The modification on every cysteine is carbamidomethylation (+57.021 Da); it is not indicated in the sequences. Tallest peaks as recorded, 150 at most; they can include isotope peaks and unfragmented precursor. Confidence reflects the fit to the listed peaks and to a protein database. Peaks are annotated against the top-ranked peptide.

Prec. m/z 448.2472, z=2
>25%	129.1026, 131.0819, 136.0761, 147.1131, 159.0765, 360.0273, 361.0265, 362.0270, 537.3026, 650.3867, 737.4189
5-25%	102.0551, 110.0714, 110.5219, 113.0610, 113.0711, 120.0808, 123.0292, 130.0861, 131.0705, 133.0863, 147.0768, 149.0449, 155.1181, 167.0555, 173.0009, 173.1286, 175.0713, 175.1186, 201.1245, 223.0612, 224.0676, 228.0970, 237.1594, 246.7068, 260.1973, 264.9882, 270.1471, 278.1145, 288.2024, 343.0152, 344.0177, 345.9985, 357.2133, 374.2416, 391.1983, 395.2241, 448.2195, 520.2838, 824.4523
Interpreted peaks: y4 at 537.3026; y6 at 737.4189; a2 at 131.0819; y5 at 650.3867; b2 at 159.0765; y1 at 147.1131; y1-H2O at 129.1026; imm(Y) at 136.0761; y3 at 374.2416; y7 at 824.4523; y1-NH3 at 130.0861; y2 at 260.1973; b3-H2O at 228.0970; int LYN at 391.1983; y3-NH3 at 357.2133
Assignment: ASSLYNLK
Conf.: 99%
Could also be: none
Calculated monoisotopic mass: 894.4811 Da | Matched intensity: 42% | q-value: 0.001 | Taxon: Saccharomyces cerevisiae | Neutral mass: 894.480 Da | Order taken from the database: none

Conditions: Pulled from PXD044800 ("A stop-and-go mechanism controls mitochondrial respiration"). Organism(s): Saccharomyces cerevisiae. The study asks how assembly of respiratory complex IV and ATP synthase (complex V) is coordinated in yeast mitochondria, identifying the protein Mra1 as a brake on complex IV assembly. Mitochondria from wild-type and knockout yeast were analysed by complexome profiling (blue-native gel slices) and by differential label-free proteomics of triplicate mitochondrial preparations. Sample conditions: material: mitochondria. The protease used was trypsin. The instrument in this experiment was Orbitrap Exploris 480.